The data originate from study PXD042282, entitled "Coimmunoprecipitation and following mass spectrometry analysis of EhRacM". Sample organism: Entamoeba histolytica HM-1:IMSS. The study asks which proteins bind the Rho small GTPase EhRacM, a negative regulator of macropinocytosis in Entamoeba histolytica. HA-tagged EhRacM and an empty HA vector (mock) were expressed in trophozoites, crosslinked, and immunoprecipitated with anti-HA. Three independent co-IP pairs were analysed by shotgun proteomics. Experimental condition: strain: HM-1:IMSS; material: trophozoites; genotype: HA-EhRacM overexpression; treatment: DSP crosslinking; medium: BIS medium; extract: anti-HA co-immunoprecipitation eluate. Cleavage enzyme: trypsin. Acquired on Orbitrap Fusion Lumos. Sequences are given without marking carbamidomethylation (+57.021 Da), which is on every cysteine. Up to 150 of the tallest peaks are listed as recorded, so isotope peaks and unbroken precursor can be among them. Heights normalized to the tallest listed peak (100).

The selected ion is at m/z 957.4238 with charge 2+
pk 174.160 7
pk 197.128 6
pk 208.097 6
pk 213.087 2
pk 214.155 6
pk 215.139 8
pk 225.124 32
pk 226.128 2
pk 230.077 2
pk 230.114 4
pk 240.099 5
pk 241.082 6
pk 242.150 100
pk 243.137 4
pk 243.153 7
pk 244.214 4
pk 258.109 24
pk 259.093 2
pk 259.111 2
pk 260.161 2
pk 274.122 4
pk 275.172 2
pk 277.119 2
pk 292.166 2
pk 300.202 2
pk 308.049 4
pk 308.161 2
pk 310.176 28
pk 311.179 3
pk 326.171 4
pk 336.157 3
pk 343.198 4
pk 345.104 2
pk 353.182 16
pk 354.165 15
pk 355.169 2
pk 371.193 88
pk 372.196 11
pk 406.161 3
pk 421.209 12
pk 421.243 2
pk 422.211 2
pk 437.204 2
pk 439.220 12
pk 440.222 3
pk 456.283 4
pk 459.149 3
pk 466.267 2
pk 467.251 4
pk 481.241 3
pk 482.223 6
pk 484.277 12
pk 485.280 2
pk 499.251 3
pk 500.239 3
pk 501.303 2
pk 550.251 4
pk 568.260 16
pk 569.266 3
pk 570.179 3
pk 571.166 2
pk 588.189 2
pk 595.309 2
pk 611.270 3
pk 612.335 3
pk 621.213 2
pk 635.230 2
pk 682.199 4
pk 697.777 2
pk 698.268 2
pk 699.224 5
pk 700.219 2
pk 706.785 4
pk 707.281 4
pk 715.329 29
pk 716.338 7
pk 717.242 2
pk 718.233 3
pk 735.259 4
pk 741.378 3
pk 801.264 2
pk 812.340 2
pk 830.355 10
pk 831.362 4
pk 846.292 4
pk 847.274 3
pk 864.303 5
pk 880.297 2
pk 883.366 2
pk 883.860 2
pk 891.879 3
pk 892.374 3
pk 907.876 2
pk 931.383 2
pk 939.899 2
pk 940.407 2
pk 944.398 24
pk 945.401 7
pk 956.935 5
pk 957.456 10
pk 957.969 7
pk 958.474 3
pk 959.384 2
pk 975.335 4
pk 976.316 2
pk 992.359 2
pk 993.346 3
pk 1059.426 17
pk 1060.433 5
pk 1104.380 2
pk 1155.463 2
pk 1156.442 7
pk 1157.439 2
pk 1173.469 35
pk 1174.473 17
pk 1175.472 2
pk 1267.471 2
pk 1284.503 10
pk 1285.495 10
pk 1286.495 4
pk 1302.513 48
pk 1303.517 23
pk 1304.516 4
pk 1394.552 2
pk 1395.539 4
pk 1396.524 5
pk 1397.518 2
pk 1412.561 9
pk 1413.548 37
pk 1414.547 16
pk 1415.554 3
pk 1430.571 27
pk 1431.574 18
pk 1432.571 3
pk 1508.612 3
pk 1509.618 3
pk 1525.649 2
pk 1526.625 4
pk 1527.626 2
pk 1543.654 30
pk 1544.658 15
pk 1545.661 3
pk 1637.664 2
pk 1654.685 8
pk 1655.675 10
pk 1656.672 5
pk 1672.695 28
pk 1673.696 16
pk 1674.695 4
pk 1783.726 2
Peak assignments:
310.176: y2+
439.220: y3+
568.260: y4+
715.329: y5+
830.355: y6+
944.398: y7+
1059.426: y8+
1173.469: y9+
1302.513: y10+
1430.571: y11+
1543.654: y12+
1672.695: y13+
242.150: b2+
371.193: b3+
484.277: b4+
612.335: b5+
741.378: b6+
292.166: y2-H2O+
421.209: y3-H2O+
550.251: y4-H2O+
812.340: y6-H2O+
1155.463: y9-H2O+
1156.442: y9-NH3+
1284.503: y10-H2O+
1285.495: y10-NH3+
1412.561: y11-H2O+
1413.548: y11-NH3+
706.785: y11-H2O++
1525.649: y12-H2O+
1526.625: y12-NH3+
1654.685: y13-H2O+
1655.675: y13-NH3+
1783.726: y14-NH3+
891.879: y14-H2O++
225.124: b2-NH3+
353.182: b3-H2O+
354.165: b3-NH3+
466.267: b4-H2O+
467.251: b4-NH3+
595.309: b5-NH3+
214.155: a2+
343.198: a3+
456.283: a4+
230.077: internal-ND
230.114: internal-QE-CO
240.099: internal-QE-H2O
241.082: internal-EE-H2O
258.109: internal-QE
259.093: internal-EE
277.119: internal-FE
345.104: internal-DND
406.161: internal-FEE
459.149: internal-NDND
499.251: internal-QELQ
226.128: b2-NH3+ isotope
243.153: b2+ isotope
259.111: internal-QE isotope
311.179: y2+ isotope
355.169: b3-NH3+ isotope
372.196: b3+ isotope
422.211: y3-H2O+ isotope
440.222: y3+ isotope
485.280: b4+ isotope
569.266: y4+ isotope
707.281: y11-H2O++ isotope
716.338: y5+ isotope
831.362: y6+ isotope
892.374: y14-H2O++ isotope
945.401: y7+ isotope
1060.433: y8+ isotope
1157.439: y9-NH3+ isotope
1174.473: y9+ isotope
1175.472: y9+ 2nd isotope
1286.495: y10-NH3+ isotope
1303.517: y10+ isotope
1304.516: y10+ 2nd isotope
1414.547: y11-NH3+ isotope
1415.554: y11-NH3+ 2nd isotope
1431.574: y11+ isotope
1432.571: y11+ 2nd isotope
1527.626: y12-NH3+ isotope
1544.658: y12+ isotope
1545.661: y12+ 2nd isotope
1656.672: y13-NH3+ isotope
1673.696: y13+ isotope
1674.695: y13+ 2nd isotope
Proposed peptides:
1. LQELQENDNDFEEYK, probability 99%
Modifications: none
Elemental formula: C82H120N20O33
Explained intensity: 83%
Cleavages seen: 12 of 14
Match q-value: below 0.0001
Order taken from the database: L1-Q2, Y14-K15